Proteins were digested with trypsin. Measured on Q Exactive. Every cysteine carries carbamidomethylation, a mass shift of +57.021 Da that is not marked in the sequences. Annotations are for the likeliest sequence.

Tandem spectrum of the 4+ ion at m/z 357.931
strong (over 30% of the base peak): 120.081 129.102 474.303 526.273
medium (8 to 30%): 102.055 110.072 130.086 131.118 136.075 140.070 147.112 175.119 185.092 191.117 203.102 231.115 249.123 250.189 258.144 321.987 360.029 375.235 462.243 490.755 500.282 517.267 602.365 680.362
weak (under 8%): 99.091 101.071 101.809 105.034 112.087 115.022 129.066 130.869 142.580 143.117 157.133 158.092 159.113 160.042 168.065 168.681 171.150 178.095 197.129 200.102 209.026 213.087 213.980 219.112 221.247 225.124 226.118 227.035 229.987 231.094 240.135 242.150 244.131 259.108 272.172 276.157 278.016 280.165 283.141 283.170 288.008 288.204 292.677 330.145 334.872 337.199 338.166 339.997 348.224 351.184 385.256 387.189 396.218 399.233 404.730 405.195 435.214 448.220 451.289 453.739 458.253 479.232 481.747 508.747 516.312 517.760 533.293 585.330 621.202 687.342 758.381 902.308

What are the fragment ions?
* 147.112 = y1 +K
* 276.157 = y2 +E
* 405.195 = y3 +E
* 203.102 = y3^2
* 533.293 = y4 +K
* 680.362 = y5 +F
* 404.730 = y6^2 +K
* 462.243 = y7^2 +D
* 490.755 = y8^2 +G
* 526.273 = y9^2 +A
* 351.184 = y9^3
* 231.094 = b2 +TE
* 129.102 = y1-H2O
* 130.086 = y1-NH3
* 258.144 = y2-H2O
* 387.189 = y3-H2O
* 396.218 = y6-NH3^2
* 481.747 = y8-H2O^2
* 517.267 = y9-H2O^2
* 517.760 = y9-NH3^2
* 213.087 = b2-H2O
* 448.220 = int(GDKF)
* 102.055 = imm. E
* 120.081 = imm. F

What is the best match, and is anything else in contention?
1) TEFAGDKFKEEK: 99%

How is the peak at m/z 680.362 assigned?
Peak at m/z 680.362, assigned y5: the last 5 residues (FKEEK), charge 1+.